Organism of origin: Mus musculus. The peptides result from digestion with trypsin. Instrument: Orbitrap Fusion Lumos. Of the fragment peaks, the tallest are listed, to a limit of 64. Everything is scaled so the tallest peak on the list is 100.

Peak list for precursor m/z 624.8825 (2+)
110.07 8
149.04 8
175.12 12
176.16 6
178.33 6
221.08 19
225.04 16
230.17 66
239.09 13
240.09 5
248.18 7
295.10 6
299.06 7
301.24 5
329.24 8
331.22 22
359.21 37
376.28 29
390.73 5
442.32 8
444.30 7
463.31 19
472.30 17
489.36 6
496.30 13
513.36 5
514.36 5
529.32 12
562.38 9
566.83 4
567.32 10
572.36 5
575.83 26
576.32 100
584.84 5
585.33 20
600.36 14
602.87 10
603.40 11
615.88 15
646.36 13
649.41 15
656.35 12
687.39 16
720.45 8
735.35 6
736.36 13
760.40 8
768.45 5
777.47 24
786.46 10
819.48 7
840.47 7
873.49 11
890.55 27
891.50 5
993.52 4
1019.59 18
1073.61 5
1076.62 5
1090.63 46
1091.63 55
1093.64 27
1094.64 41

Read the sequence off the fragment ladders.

Precursor m/z 624.8825 at 2+ works out to 1247.750 Da neutral mass.

Reading from the C-terminal end, the y series starts at water plus a proton (19.018):
y1 376.28: +357.26 = K(+229.16)
y2 463.31: +87.03 = S
y3 562.38: +99.07 = V
y4 649.41: +87.03 = S
y5 720.45: +71.04 = A
y6 777.47: +57.02 = G
y7 890.55: +113.08 = L/I
The whole peptide (MH+) lies 358.21 above the last y ion, matching E with the terminal +229.16

b series, N-terminal end first, starting from the mass of a proton (1.007):
b1 359.21: +358.20 = E with the terminal +229.16
b2 472.30: +113.09 = L/I
b3 529.32: +57.02 = G
b4 600.36: +71.04 = A
b5 687.39: +87.03 = S
b6 786.46: +99.07 = V
b7 873.49: +87.03 = S
End of the b ladder to MH+ - H2O: 357.26 = K(+229.16)

(+229.16)-ELGASVSK(+229.16) is the matched peptide, and its calculated mass is 1247.749 Da. Caveat: nothing in these steps tells L from I.

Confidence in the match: confident, 99%
Explained peaks: whole tag = 230.17; a1 = 331.22; b1 = 359.21; y1 = 376.28; a2 = 444.30; y2 = 463.31; b2 = 472.30; b3 = 529.32; y3 = 562.38; a4 = 572.36; b4 = 600.36; precursor-H2O++ = 615.88; y4 = 649.41; b5 = 687.39; y5 = 720.45; b6-H2O = 768.45; y6 = 777.47; b6 = 786.46; b7 = 873.49; y7 = 890.55